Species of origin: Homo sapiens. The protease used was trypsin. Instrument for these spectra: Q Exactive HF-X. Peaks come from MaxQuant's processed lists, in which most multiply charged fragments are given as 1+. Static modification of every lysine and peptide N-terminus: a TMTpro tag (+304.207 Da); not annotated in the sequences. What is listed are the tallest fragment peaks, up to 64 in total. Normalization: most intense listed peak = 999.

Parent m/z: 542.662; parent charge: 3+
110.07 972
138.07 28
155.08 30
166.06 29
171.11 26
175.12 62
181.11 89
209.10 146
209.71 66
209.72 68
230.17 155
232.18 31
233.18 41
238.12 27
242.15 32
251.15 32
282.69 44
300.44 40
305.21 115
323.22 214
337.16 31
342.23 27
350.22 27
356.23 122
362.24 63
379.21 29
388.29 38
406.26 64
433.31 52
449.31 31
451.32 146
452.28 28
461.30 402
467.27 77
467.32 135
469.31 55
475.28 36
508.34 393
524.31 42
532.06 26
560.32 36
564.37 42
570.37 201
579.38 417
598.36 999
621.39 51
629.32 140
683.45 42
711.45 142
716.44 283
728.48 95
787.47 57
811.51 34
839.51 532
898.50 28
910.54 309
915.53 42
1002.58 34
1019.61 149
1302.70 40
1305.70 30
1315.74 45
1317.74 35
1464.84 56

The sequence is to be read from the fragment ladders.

Taking the precursor at m/z 542.662 with its charge of 3+, we get a neutral mass of 1624.964 Da.

From the C-terminus, the y series, with water plus one proton (19.018) as its origin:
y1 451.32: +432.30 = K(+304.21)
y2 508.34: +57.02 = G
y3 579.38: +71.04 = A
y4 716.44: +137.06 = H
y5 787.47: +71.03 = A
y6 915.53: +128.06 = Q
What remains between the final y ion and the whole peptide (MH+)? 710.44 = an unread stretch

b series, N-terminal residue first, counted from a proton (1.007):
b1 362.24: +361.23 = G with the terminal +304.21
b2 461.30: +99.06 = V
b3 598.36: +137.06 = H
b4 711.45: +113.09 = L/I
b5 839.51: +128.06 = Q
b6 910.54: +71.03 = A

The matched sequence, GVHIQAHAGK, has a theoretical mass of 1624.966 Da. Telling L from I takes more than these masses.

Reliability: 0.99
Peak labels: 451.32 -> y1; 508.34 -> y2; 579.38 -> y3; 716.44 -> y4; 787.47 -> y5; 915.53 -> y6; 362.24 -> b1; 461.30 -> b2; 598.36 -> b3; 711.45 -> b4; 356.23 -> b4(2+); 839.51 -> b5; 910.54 -> b6; 524.31 -> b7(2+); 898.50 -> y6-NH3; 433.31 -> a2; 570.37 -> a3; 683.45 -> a4; 811.51 -> a5; 181.11 -> int AH-CO; 209.10 -> int AH; 242.15 -> int IQ; 251.15 -> int HI; 337.16 -> int QAH; 350.22 -> int VHI; 379.21 -> int HIQ; 110.07 -> H immonium; 305.21 -> intact tag